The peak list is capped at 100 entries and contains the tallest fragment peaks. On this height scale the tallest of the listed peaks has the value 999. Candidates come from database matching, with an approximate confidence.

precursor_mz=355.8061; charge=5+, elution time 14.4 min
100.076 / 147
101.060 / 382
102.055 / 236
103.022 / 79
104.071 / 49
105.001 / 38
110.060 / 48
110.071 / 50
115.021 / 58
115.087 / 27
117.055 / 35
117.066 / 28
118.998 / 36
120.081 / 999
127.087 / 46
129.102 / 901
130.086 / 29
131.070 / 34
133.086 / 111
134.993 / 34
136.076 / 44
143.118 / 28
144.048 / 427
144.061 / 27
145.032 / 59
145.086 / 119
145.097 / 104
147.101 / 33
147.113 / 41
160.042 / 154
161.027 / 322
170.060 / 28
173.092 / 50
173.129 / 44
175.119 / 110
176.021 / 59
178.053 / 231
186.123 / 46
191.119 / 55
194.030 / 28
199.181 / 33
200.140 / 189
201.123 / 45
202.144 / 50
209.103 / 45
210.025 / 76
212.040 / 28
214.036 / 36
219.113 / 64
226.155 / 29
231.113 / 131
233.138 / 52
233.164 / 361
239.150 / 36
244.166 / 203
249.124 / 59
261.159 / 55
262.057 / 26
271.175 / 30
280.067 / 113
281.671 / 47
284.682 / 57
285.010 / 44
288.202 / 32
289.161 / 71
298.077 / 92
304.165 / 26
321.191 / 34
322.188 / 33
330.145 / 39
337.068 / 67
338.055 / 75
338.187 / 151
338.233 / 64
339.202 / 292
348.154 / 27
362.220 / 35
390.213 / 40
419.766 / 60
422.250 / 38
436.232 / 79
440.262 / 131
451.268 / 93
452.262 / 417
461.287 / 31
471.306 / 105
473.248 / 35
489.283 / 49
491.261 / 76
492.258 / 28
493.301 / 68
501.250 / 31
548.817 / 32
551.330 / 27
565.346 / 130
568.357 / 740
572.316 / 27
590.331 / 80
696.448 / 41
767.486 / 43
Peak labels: 147.11: y1 +K, 471.31: y4 +PAR, 568.36: y5 +P, 284.68: y5++, 696.45: y6 +K, 767.49: y7 +A, 419.77: y8++ +A, 493.30: y9++ +F, 173.09: b2 +AT, 129.10: y1-H2O, 130.09: y1-NH3, 551.33: y5-NH3, 548.82: y10-H2O++, 145.10: a2, 271.18: AAK internal, 304.17: GFV internal, 330.15: EFA-H2O internal, 348.15: EFA internal, 390.21: GKGF internal, 422.25: PPAR internal, 102.06: immonium E, 120.08: immonium F
Matches:
  ATGKGFVEFAAKPPARK (confidence 0.99)
Elemental formula: C82H131N23O21
Monoisotopic mass: 1773.9890 Da
Explained intensity: 35%
Bond coverage: 8 of 16
Precursor neutral mass: 1773.994 Da
Residues whose order the peaks leave open: A1-T2, G3-E8, P14-R16

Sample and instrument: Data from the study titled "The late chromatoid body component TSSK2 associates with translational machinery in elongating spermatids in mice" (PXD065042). Organism of origin: Mus musculus. Testis lysate in 1% Triton X-100; co-IP with anti-TSSK2 or mouse IgG on Protein G Dynabeads; on-bead digestion; nano-LC C18 40 min gradient; Q Exactive HF DDA top-10 HCD; Mascot/Proteome Discoverer search. The sample: strain: C57BL/6; material: testis lysate; treatment: anti-TSSK2 immunoprecipitation; extract: co-immunoprecipitation on Protein G beads. Enzyme used for proteolysis: trypsin. The mass spectrometer used was Q Exactive HF, with HCD as the fragmentation method.